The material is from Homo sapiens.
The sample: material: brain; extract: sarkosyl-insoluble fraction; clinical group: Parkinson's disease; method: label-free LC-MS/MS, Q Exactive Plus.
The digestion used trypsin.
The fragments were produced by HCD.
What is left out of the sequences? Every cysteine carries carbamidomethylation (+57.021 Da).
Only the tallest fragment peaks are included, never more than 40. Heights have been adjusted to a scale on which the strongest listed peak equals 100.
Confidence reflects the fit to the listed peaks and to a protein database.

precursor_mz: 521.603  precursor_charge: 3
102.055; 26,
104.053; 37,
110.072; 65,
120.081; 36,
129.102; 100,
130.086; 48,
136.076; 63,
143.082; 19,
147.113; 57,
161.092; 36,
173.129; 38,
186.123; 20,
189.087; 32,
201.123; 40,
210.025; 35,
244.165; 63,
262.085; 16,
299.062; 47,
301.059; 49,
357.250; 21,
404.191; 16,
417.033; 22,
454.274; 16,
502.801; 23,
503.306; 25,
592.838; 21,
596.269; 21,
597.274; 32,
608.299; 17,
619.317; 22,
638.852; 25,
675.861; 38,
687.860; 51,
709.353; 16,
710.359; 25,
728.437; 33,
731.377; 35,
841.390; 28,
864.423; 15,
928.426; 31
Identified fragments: 129.102 y1-18, 130.086 y1-17, 147.113 y1, 161.092 a2, 189.087 b2, 244.165 y2, 357.250 y3, 687.860 y13(2+), 731.377 y14(2+)
Sequences that fit:
#1 TSGSRCSVSAVNLPK (90%)
PTMs: only the fixed ones; Formula: C63H111N21O23S; Calculated mass: 1561.7882 Da; Cleavages seen: 5 of 14; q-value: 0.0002; From protein: MAP7 domain-containing protein 1 (MAP7D1, Q3KQU3); Taxon: Homo sapiens; Neutral mass: 1561.787 Da; Order taken from the database: G3-N12